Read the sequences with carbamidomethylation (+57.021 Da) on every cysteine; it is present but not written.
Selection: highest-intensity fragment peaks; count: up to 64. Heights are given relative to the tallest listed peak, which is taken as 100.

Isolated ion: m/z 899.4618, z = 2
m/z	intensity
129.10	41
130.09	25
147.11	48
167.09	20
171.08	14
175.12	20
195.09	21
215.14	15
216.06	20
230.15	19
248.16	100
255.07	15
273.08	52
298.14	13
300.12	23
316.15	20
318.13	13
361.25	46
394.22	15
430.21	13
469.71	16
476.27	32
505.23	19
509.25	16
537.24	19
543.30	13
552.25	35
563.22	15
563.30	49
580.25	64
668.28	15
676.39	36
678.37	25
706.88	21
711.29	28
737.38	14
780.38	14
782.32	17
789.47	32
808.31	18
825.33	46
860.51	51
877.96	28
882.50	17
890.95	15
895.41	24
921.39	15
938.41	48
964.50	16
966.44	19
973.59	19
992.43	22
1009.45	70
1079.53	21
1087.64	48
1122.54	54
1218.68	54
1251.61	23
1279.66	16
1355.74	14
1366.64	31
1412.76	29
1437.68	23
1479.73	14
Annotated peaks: y1+ 147.11 | y2+ 248.16 | y3+ 361.25 | y4+ 476.27 | y5+ 563.30 | y6+ 676.39 | y7+ 789.47 | y8+ 860.51 | y9+ 973.59 | y10+ 1087.64 | y11+ 1218.68 | y12+ 1355.74 | y12++ 678.37 | y13+ 1412.76 | y13++ 706.88 | b2+ 216.06 | b3+ 273.08 | b6+ 580.25 | b7+ 711.29 | b8+ 825.33 | b9+ 938.41 | b9++ 469.71 | b10+ 1009.45 | b10++ 505.23 | b11+ 1122.54 | b14+ 1437.68 | y1-H2O+ 129.10 | y1-NH3+ 130.09 | y2-H2O+ 230.15 | b3-H2O+ 255.07 | b6-NH3+ 563.22 | b8-NH3+ 808.31 | b9-NH3+ 921.39 | b10-NH3+ 992.43 | a6+ 552.25 | prec-NH3++ 890.95 | internal-GH-CO 167.09 | internal-GH 195.09 | internal-LT 215.14 | internal-LSD-H2O 298.14 | internal-LSD 316.15 | internal-MNIA 430.21
Peptide candidates:
#1 (+43.01)-N(+0.98)GGLGHMNIALLSDLTK, probability 0.99
Calculated mass: 1796.9091 Da | Precursor error: -0.0 ppm | Intensity explained: 77% | Bonds covered: 15 of 16 | Taxon: Homo sapiens | Observed mass: 1796.909 Da

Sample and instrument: The sample is from Homo sapiens. The digesting enzyme was trypsin. Fragmentation = HCD.